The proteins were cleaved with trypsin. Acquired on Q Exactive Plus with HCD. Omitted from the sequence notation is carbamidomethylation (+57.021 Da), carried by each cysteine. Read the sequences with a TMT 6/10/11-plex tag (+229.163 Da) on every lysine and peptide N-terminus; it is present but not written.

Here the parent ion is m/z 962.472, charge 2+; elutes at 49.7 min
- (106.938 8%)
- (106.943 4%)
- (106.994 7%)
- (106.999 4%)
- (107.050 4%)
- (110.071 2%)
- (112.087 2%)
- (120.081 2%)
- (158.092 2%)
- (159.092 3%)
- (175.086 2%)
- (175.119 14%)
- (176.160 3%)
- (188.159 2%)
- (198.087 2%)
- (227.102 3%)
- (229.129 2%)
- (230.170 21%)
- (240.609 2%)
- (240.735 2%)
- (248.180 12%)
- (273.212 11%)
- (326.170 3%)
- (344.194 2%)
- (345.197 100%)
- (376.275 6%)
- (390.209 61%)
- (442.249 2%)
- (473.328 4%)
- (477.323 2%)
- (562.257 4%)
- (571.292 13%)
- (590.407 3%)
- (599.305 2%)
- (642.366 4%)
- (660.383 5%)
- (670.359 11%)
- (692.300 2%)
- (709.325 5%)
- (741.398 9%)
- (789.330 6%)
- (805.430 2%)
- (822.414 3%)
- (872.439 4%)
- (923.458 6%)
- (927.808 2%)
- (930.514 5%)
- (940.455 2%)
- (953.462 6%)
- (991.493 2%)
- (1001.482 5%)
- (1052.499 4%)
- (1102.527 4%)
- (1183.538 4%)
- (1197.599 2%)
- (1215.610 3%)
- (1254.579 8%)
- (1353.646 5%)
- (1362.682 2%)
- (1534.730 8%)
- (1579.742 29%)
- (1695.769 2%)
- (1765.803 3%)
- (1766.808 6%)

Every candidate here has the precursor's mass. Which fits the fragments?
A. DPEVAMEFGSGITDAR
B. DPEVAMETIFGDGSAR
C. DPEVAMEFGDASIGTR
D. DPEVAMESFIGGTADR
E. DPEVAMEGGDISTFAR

Chosen: B (DPEVAMETIFGDGSAR). b and y ions matched in the spectrum: 14 for A, 22 for B, 14 for C, 14 for D and 14 for E.

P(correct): 99%
Explained peaks: y1 (175.12); y4 (390.21); y6 (562.26); y7 (709.33); y8 (822.41); y9 (923.46); y10 (1052.50); y11 (1183.54); y12 (1254.58); y13 (1353.65); y15 (1579.74); b1 (345.20); b2 (442.25); b3 (571.29); b4 (670.36); b5 (741.40); b6 (872.44); b7 (1001.48); b8 (1102.53); b9 (1215.61); b10 (1362.68); b12 (1534.73); y1-NH3 (158.09); y2-NH3 (229.13); y7-NH3 (692.30); b9-H2O (1197.60); a4 (642.37); parent-H2O^2 (953.46); internal-PE (227.10); internal-PEV (326.17); imm(R-NH3) (112.09); imm(F) (120.08); whole tag (230.17)